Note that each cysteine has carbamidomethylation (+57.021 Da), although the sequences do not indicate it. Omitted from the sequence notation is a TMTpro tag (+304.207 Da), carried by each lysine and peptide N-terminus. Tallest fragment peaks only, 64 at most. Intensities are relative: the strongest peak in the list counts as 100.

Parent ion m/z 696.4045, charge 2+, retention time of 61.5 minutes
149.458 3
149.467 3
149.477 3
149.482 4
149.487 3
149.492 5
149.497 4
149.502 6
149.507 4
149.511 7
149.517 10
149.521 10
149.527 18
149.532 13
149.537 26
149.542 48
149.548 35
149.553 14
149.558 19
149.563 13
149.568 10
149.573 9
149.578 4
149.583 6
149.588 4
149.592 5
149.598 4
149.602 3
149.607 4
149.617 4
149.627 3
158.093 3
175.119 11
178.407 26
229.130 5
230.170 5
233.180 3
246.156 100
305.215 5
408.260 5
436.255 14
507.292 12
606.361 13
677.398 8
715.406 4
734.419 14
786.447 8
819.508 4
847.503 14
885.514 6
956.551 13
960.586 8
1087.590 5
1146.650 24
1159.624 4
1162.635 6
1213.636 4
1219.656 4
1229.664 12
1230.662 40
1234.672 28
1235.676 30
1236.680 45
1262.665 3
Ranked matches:
- MAVAGLLADAR - secure
Elemental formula: C54[13C]7H107N15[15N]2O17S
Calculated monoisotopic mass: 1390.7927 Da
Mass error: +1.2 ppm
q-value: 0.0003
Source protein: Proteasome subunit alpha type-3 (PSMA3, P25788)
Protein positions: 76-86
Termini: one end was not made by the enzyme
Stretches of unproven order: A8-D9
Identified fragments: y1 = 175.119 | y2 = 246.156 | y7 = 715.406 | y8 = 786.447 | y9 = 885.514 | y10 = 956.551 | b1 = 436.255 | b2 = 507.292 | b3 = 606.361 | b4 = 677.398 | b5 = 734.419 | b6 = 847.503 | b7 = 960.586 | b9 = 1146.650 | y1-NH3 = 158.093 | y2-NH3 = 229.130 | a1 = 408.260 | a6 = 819.508 | intact tag = 305.215

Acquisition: Biological source: Homo sapiens. The digestion used trypsin. The measurements used Orbitrap Fusion Lumos as the mass spectrometer and HCD for fragmentation.